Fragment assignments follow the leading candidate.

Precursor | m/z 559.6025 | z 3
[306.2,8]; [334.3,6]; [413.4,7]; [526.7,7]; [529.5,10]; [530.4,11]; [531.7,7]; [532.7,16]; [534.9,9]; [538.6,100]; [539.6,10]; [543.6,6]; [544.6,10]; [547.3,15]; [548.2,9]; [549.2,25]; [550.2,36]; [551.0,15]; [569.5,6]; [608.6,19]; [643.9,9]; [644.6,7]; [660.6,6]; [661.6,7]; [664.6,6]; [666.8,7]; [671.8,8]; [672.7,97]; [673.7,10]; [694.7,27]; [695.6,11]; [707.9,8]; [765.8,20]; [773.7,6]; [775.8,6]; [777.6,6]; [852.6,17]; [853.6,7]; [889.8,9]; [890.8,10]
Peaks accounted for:
672.7 y(12)²⁺
694.7 y(6)
765.8 b(13)²⁺ or y(13)²⁺
608.6 y(10)²⁺
695.6 y(6) M+1
643.9 y(11)²⁺
534.9 y(9)²⁺
306.2 a(2)
413.4 y(7)²⁺
334.3 b(2)
Proposed peptide: M(+15.99)WGAFQDMPHLLSK [0.99]
Molecular formula: C76H113N19O20S2 | Monoisotopic mass: 1675.7851 Da | Error: +0.4 ppm | Bonds covered: 6 of 13 | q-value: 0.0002 | Protein match: Bet v I/Major latex protein domain-containing protein (SELMODRAFT_427605, D8T054) | Organism: Selaginella moellendorffii | Observed mass: 1675.786 Da

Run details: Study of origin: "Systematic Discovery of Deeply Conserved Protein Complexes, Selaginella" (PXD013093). The origin of the sample is Selaginella moellendorffii. Recorded for this sample: run type: fraction series; material: green tissue; extract: native protein extract, size exclusion chromatography; fraction: SEC fraction 23. Proteolysis was carried out with trypsin. Which instrument? Orbitrap Fusion Lumos. Fragments were measured at unit resolution, so match them within 0.5 m/z.